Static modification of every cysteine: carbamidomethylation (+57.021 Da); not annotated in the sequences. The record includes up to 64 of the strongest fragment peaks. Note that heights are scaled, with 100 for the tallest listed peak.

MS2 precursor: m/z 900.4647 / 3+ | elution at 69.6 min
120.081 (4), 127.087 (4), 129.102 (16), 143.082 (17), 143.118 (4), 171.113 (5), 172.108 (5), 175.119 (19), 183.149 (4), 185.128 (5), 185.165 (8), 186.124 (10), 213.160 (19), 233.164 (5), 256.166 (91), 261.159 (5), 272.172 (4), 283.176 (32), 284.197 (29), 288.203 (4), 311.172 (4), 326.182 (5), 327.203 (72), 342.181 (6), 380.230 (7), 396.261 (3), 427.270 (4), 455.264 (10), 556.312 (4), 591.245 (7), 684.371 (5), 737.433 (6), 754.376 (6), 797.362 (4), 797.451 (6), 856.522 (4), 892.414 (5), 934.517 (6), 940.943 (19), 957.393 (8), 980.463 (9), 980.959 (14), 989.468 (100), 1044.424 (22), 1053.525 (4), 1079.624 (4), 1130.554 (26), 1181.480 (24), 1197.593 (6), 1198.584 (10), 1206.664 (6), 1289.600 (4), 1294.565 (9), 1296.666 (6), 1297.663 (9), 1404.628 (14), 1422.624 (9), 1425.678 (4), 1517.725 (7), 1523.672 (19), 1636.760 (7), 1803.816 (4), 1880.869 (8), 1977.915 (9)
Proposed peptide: [Carbamyl]-VLALPGKPPFLTQLHSCFQTMDR (high, 99%)
Modifications: carbamylation on the N-terminus
Molecular formula: C121H191N33O33S2
Precursor error: -0.0 ppm
Cleavages seen: 17 of 22
Protein: Protein kinase C beta type (PRKCB, P05771)
Protein positions: 393-415
Species: Homo sapiens
Precursor neutral mass: 2698.372 Da
Fragment assignments: 175.119 (y1); 797.362 (y6); 957.393 (y7); 1044.424 (y8); 1181.480 (y9); 591.245 (y9 2+); 1294.565 (y10); 1422.624 (y11); 1523.672 (y12); 1636.760 (y13); 892.414 (y14 2+); 1880.869 (y15); 940.943 (y15 2+); 1977.915 (y16); 989.468 (y16 2+); 1053.525 (y17 2+); 1130.554 (y19 2+); 143.082 (b1); 256.166 (b2); 327.203 (b3); 980.463 (y16-H2O 2+); 980.959 (y16-NH3 2+); 185.128 (internal LA); 186.124 (internal GK); 233.164 (internal FL-CO); 261.159 (internal FL); 283.176 (internal PGK); 342.181 (internal PPF); 380.230 (internal PGKP); 396.261 (internal LPGK); 455.264 (internal PPFL); 556.312 (internal PPFLT); 684.371 (internal PPFLTQ); 120.081 (imm. F)

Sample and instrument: The analysed material came from Homo sapiens. Experimental condition: clinical group: histologically normal; time: adult; material: CD4+ T cells; extract: basic reversed-phase peptide fractionation; method: basic reversed-phase fractionation, LTQ Orbitrap Elite; fraction: 03. Digest: trypsin. Fragmentation was done with HCD.